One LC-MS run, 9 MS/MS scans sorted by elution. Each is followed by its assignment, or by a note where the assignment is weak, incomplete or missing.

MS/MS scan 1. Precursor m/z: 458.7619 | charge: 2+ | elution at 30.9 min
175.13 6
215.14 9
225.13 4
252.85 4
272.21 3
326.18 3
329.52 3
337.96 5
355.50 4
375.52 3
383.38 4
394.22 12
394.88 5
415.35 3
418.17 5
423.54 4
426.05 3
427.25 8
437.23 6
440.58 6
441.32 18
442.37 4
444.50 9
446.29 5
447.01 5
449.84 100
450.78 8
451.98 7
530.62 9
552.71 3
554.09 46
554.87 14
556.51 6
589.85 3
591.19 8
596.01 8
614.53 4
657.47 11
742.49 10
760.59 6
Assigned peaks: no ion series assigned
Best hit: no reliable match
Precursor neutral mass: 915.509 Da

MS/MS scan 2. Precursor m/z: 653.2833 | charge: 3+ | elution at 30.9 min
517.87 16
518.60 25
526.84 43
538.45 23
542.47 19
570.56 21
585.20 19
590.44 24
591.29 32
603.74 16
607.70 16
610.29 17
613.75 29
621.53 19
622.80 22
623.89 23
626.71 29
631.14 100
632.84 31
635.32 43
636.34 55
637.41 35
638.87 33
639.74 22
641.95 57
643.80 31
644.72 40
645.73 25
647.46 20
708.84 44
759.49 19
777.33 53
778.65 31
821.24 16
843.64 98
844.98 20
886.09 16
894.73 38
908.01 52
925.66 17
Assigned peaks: b9²⁺ or y9-H2O²⁺ (517.87) | y9²⁺ (526.84) | b10²⁺ (591.29) | y12²⁺ (708.84) | y7 (777.33) | y15²⁺ (894.73)
Best hit: AVQNENSYQM(+15.99)EEDGSLK, fairly confident
PTMs: oxidation on M10
Precursor mass error: -4.6 ppm
Precursor neutral mass: 1956.828 Da
Order not fixed by the main ion series: A1-V2, Q3-E5, N6-Y8, Q9-M10, E11-K17

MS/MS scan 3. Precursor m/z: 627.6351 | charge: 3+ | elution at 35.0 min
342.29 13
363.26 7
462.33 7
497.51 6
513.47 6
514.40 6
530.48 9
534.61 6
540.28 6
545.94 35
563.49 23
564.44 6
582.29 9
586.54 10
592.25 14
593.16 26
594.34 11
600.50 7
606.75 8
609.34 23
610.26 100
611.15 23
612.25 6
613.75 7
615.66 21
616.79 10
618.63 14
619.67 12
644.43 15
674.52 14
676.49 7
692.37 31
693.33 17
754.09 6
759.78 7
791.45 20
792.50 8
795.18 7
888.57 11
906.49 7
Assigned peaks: y3 (363.26) | y4 (462.33) | y9²⁺ (497.51) | b10²⁺ (545.94) | y5 (563.49) | y5 iso1 (564.44) | b11-H2O²⁺ (586.54) | y11-H2O²⁺ (610.26) | b6 (644.43) | y6 (692.37) | y6 iso1 (693.33) | y7 (791.45) | y7 iso1 (792.50) | b8 or y16-H2O²⁺ (888.57) | y8 (906.49)
Best hit: SKSEVIEDSDVETVSEK, confident
PTMs: none
Precursor mass error: -3.4 ppm
Precursor neutral mass: 1879.883 Da
Order not fixed by the main ion series: S1-I6, E7-D8, S15-K17

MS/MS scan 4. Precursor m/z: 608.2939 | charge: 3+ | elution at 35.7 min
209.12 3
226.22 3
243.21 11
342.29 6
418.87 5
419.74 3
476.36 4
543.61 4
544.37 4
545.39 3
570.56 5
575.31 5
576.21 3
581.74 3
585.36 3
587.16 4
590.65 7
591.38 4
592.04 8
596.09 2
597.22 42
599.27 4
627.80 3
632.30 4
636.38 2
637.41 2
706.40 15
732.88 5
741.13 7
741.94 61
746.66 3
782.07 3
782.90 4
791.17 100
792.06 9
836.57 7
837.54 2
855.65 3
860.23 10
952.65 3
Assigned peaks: no ion series assigned
Best hit: no reliable match
Precursor neutral mass: 1821.860 Da

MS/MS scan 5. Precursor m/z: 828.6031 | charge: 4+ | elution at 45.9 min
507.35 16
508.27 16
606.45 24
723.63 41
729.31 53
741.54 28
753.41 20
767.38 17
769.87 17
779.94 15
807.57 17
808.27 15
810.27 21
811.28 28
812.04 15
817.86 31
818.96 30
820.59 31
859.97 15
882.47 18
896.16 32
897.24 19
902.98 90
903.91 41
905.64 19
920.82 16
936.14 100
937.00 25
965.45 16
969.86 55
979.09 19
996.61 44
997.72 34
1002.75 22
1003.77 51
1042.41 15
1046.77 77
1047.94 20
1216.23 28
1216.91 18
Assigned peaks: y4 (507.35) | y5 (606.45) | b20³⁺ (729.31) | y6 (753.41) | b22³⁺ or y21³⁺ (811.28) | b15²⁺ (817.86) | b17-H2O²⁺ (896.16) | b24³⁺ (902.98) | b25³⁺ (936.14) | y8 (996.61) | y8 iso1 (997.72) | b19²⁺ (1042.41) | b22²⁺ or y21²⁺ (1216.23)
Best hit: RGHNDGEDSLTHTDVSSFQTMDQM(+15.99)VSNMR, fairly confident
PTMs: oxidation on M24
Precursor mass error: -6.2 ppm
Precursor neutral mass: 3310.383 Da
Order not fixed by the main ion series: R1-V15, S16-Q19, D22-Q23, S26-R29

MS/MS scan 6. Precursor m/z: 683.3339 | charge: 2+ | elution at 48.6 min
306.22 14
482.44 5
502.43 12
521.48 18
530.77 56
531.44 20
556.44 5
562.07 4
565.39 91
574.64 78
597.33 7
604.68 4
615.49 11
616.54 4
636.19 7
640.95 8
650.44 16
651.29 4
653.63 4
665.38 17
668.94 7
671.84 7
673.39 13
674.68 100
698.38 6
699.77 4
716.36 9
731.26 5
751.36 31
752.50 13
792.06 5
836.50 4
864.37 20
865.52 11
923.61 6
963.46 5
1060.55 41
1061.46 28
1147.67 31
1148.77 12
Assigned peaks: b3 (306.22) | y8²⁺ (482.44) | b5 (502.43) | y4 (521.48) | y9²⁺ (530.77) | y10-H2O²⁺ (565.39) | y10²⁺ (574.64) | b6-H2O (597.33) | b6 (615.49) | b6 iso1 (616.54) | y5 (650.44) | y5 iso1 (651.29) | parent-H2O²⁺ (674.68) | b7-H2O (698.38) | b7 (716.36) | y6 (751.36) | y6 iso1 (752.50) | y7 (864.37) | y7 iso1 (865.52) | y8 (963.46) | y9 (1060.55) | y9 iso1 (1061.46) | y10 (1147.67) | y10 iso1 (1148.77)
Best hit: AFSPVLTEEMNK, confident
PTMs: none
Precursor mass error: -8.3 ppm
Precursor neutral mass: 1364.653 Da
Order not fixed by the main ion series: A1-F2, E9-K12

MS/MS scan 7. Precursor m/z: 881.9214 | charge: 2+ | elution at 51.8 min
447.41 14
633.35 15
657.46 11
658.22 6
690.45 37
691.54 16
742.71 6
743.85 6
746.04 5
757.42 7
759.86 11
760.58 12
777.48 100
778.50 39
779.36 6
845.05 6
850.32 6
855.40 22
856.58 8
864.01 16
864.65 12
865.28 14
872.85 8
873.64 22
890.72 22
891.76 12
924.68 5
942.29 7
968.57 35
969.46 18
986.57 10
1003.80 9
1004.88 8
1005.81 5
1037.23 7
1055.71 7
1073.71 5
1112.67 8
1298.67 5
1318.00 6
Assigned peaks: no ion series assigned
Best hit: no reliable match
Precursor neutral mass: 1761.828 Da

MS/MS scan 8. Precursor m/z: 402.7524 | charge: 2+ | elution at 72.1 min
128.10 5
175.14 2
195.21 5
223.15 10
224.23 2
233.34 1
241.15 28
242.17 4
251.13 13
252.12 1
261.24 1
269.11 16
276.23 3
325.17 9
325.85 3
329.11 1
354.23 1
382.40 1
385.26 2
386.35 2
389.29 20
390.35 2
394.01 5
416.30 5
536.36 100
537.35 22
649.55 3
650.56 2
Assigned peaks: no ion series assigned
Best hit: unassigned
Precursor neutral mass: 803.490 Da

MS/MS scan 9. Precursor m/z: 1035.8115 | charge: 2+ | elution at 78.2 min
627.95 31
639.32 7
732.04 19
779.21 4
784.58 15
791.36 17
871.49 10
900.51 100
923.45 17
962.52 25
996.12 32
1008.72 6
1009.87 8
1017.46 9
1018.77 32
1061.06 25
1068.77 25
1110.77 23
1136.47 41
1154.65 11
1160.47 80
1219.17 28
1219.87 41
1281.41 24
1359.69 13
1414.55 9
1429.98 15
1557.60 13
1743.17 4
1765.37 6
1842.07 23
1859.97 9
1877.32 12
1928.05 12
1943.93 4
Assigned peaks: no ion series assigned
Best hit: unassigned
Precursor neutral mass: 2069.608 Da

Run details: Material from Homo sapiens was analysed. Digest: trypsin. Recorded with CID fragmentation (instrument: LTQ Orbitrap Velos). Expect fragment mass errors of up to 0.5 m/z.